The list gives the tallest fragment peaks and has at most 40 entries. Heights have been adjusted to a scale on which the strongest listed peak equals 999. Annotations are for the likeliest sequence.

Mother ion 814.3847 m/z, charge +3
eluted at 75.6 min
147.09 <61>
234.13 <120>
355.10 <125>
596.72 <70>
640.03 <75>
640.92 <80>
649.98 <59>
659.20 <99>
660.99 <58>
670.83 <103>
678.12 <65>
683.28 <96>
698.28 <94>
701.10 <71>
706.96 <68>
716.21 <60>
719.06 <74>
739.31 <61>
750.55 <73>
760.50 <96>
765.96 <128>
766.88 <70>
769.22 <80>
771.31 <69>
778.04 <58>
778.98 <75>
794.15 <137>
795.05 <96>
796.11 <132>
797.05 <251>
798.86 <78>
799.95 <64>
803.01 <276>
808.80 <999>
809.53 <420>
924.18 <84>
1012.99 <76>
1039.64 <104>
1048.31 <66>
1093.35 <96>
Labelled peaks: 147.09 = y1 +K; 234.13 = y2 +S; 659.20 = y6; 924.18 = y18++; 1093.35 = y21++ +NSH; 355.10 = b7++; 1048.31 = b20++; 808.80 = precursor-H2O+++
Likeliest peptide: QQNSHGGFSSTQDTVVALQALSK + a calcium ion in place of two protons (+37.947 Da) (site open) (prob. 40%)
Observed mass: 2440.132 Da

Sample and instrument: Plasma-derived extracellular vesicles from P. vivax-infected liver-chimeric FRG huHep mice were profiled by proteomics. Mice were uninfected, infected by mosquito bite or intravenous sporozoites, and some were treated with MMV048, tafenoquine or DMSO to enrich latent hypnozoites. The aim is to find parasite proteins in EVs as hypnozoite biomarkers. Protease: trypsin. Peptides were fragmented with HCD and the spectra were recorded on Orbitrap Fusion Lumos. Fragments were measured at unit resolution, so match them within 0.5 m/z.